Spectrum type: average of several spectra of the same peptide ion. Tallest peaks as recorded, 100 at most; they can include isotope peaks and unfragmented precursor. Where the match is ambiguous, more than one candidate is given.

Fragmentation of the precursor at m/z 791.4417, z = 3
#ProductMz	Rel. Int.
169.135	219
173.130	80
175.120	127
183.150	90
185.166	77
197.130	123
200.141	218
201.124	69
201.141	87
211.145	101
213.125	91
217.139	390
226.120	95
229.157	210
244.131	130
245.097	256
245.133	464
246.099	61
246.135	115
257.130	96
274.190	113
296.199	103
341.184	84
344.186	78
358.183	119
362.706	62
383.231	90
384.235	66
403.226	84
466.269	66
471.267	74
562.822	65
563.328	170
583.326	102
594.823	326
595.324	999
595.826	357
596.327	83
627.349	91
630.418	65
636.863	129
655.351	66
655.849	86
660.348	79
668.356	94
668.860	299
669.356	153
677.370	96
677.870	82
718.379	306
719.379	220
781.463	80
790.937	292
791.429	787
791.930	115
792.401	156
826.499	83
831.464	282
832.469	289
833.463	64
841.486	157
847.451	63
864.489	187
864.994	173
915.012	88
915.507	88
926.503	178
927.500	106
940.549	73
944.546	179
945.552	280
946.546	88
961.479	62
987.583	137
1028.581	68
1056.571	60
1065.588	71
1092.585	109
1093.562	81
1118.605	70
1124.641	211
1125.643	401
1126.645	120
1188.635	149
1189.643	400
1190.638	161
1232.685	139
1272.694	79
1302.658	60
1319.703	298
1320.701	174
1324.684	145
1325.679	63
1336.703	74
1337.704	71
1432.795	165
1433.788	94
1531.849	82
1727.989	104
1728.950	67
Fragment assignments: 630.418 y5; 987.583 y8; 1118.605 y9; 1232.685 y10; 1319.703 y11; 660.348 y11++; 1432.795 y12; 1531.849 y13; 1727.989 y15; 864.489 y15++; 915.012 y16++; 1065.588 y19++; 841.486 b8; 940.549 b9; 1302.658 y11-NH3; 1056.571 y19-H2O++; 226.120 b2-NH3; 627.349 b6-H2O; 362.706 b7-H2O++; 864.994 y15++ 13C; 915.507 y16++ 13C; 1320.701 y11 13C; 1433.788 y12 13C
Putative peptide: (carb)-AKSTLTPVVISNMDEIKELIK, probability 65% or AK(carb)STLTPVVISNMDEIKELIK, probability 35%
Protein's organism: Escherichia coli

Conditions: The sample was sourced from Escherichia coli. Precursor fragmentation: HCD.